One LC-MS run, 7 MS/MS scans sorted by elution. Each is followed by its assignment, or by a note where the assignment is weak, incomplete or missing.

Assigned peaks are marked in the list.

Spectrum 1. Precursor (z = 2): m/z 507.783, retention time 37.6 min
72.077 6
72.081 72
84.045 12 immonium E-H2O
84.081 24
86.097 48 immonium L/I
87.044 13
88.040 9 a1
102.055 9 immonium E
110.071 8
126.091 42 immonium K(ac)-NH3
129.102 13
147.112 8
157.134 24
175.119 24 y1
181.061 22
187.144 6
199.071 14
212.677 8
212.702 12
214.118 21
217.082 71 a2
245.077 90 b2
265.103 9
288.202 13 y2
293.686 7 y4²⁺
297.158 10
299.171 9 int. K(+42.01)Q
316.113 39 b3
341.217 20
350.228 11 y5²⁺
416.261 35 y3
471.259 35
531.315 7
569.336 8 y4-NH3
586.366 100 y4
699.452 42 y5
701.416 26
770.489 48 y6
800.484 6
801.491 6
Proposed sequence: DEAIK(+42.01)QLR
Confidence: 0.95
Intensity explained: 62%
Cleavages seen: 6 of 7
Precursor neutral mass: 1013.551 Da

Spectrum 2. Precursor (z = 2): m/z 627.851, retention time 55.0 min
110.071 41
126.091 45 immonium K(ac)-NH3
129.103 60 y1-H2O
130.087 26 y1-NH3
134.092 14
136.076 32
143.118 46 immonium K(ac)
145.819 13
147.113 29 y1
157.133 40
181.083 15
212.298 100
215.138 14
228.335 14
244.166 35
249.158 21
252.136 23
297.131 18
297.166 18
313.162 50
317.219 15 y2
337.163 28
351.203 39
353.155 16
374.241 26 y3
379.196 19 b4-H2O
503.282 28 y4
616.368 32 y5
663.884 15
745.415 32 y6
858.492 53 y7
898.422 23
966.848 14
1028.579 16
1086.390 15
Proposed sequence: EPAVLELEGK(+42.01)K
Confidence: 0.99
Intensity explained: 40%
Cleavages seen: 7 of 10
Precursor neutral mass: 1253.687 Da

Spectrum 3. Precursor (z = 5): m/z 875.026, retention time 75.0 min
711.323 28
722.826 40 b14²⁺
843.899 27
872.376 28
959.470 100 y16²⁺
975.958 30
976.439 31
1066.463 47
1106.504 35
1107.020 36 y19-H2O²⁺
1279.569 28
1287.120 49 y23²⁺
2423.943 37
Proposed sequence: TPFVTHPGYDTGNGIQLPGTSGQQPSVGQQMIFEEHGFRR
Confidence: 0.60
Precursor neutral mass: 4370.094 Da

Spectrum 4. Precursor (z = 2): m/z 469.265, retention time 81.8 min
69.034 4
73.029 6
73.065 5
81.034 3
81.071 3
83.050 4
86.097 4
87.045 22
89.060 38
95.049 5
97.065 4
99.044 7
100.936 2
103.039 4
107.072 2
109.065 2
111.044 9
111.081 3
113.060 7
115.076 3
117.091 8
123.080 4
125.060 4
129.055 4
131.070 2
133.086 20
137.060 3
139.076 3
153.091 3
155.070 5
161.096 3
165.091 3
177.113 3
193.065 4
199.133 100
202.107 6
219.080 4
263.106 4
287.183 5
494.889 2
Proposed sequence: not identified
Precursor neutral mass: 936.515 Da

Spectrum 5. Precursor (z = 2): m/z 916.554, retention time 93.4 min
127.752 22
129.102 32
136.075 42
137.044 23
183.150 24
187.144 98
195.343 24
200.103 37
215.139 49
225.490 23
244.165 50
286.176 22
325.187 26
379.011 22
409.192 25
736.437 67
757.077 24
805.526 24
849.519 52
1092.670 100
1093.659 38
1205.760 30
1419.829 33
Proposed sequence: unidentified
Precursor neutral mass: 1831.093 Da

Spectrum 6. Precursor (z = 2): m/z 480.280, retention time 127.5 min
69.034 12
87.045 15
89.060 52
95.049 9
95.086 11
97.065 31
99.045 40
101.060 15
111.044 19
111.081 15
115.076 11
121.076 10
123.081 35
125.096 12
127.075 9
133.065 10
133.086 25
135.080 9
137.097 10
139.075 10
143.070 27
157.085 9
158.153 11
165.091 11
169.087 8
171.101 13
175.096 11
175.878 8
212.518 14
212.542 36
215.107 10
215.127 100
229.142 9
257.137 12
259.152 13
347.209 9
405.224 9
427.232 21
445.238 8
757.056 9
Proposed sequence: unidentified
Precursor neutral mass: 958.545 Da

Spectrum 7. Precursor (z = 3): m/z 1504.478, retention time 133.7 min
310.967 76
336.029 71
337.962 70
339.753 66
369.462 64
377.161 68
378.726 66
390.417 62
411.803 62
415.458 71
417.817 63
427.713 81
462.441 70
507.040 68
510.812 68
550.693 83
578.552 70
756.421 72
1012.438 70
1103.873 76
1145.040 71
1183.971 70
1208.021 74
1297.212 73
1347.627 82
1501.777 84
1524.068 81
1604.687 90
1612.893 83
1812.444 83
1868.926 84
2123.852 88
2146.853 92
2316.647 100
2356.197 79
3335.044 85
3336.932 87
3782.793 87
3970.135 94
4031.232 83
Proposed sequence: none found
Precursor neutral mass: 4510.412 Da

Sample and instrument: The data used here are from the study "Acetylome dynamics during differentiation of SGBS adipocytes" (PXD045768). Biological source: Homo sapiens. Recorded for this sample: strain: SGBS; material: differentiating adipocytes (cells); treatment: adipogenic differentiation; extract: acetyl-lysine immunoaffinity enriched peptides. enzyme=trypsin. Tandem mass spectra were obtained on Q Exactive HF.